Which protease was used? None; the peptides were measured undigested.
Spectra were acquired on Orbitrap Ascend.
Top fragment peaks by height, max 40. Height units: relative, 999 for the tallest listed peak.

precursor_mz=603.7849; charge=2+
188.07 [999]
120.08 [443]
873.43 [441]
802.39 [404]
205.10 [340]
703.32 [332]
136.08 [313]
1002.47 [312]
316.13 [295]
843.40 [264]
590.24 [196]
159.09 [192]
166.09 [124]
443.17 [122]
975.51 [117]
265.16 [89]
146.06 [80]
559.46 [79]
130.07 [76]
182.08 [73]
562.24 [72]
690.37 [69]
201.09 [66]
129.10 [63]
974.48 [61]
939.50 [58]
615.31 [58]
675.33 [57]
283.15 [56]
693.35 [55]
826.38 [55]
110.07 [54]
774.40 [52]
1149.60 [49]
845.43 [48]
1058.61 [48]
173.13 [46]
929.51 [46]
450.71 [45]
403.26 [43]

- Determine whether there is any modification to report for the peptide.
  No, nothing to report.

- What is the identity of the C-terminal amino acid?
  Tryptophan, symbol W.

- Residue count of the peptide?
  10 residues long.

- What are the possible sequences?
  SSMHFLVAEW
Certainty: confident

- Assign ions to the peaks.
  110.07: H immonium, 120.08: F immonium, 159.09: W immonium, 201.09: int. AE, 205.10: y1+, 316.13: y2-H2O+, 443.17: b4+, 562.24: a5+, 590.24: b5+, 675.33: a6+, 703.32: b6+, 774.40: a7+, 802.39: b7+, 845.43: a8+, 873.43: b8+, 974.48: a9+, 1002.47: b9+

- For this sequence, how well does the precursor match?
  The theoretical m/z is 603.7842, which gives an error of +1.1 ppm.

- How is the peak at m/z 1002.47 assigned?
  The identity of the m/z 1002.47 peak is b9+: the first 9 residues (SSMHFLVAE), charge 1+.